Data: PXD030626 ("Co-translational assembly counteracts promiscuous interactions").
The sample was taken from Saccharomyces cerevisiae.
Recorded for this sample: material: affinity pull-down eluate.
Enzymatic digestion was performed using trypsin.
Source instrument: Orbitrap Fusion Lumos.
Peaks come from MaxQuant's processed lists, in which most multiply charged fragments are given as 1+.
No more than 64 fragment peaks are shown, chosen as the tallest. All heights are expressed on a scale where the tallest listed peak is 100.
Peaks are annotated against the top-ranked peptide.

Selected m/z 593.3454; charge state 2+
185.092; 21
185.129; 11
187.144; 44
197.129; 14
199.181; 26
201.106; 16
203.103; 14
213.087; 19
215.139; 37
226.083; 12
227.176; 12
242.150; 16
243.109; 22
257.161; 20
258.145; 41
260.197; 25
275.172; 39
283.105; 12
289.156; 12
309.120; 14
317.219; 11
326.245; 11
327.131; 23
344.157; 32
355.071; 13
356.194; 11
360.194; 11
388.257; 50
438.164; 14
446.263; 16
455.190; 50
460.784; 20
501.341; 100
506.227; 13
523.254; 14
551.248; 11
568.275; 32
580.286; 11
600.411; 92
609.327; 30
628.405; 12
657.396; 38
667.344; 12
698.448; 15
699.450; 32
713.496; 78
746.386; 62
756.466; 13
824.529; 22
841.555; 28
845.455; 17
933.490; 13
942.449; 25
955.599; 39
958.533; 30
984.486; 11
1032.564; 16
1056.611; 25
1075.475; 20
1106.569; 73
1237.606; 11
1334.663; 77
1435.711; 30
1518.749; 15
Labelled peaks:
y2	275.172
y3	388.257
y4	501.341
y5	600.411
y6	713.496
y7	841.555
y8	955.599
y2-H2O	257.161
y2-NH3	258.145
y7-NH3	824.529
b2-H2O	213.087
b3-H2O	327.131
b4-H2O	455.190
b5-H2O	568.275
b6-H2O	667.344
a2	203.103
internal LVL	326.245
internal TNQ	344.157
internal NQL	356.194
Top candidate: ETNQLVLLQK [almost certain]
Chemical formula: C52H92N14O17
Calculated monoisotopic mass: 1184.6765 Da
Precursor mass error: -0.2 ppm
Matched intensity: 42%
Backbone bonds with an ion: 7 of 9
Species: Saccharomyces cerevisiae
Neutral mass: 1184.676 Da